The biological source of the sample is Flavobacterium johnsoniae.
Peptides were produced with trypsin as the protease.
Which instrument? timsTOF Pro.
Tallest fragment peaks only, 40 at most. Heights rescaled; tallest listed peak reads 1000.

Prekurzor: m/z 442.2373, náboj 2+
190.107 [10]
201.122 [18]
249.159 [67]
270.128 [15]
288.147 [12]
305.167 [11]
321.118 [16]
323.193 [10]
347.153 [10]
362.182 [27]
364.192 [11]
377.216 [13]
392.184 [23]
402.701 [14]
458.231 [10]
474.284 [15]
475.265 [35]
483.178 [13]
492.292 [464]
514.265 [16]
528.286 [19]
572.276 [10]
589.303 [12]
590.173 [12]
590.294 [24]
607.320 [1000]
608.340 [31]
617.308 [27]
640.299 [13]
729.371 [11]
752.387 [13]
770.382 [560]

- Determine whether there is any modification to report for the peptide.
  No, none to report.

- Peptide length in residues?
  Peptide length = 7 residues.

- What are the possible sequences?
  * LYDLGFR - 98%

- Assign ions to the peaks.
  492.292 y_4, 607.320 y_5, 770.382 y_6, 392.184 b_3, 362.182 y_3-NH3, 474.284 y_4-H2O, 475.265 y_4-NH3, 589.303 y_5-H2O, 590.294 y_5-NH3, 752.387 y_6-H2O, 249.159 a_2, 364.192 a_3

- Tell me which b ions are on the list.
  b3.

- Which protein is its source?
  Coproporphyrinogen-III oxidase (SAMN05444388_105287, A0A1M5PB90), residues 159 to 165.

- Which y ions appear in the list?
  y4, y5 and y6.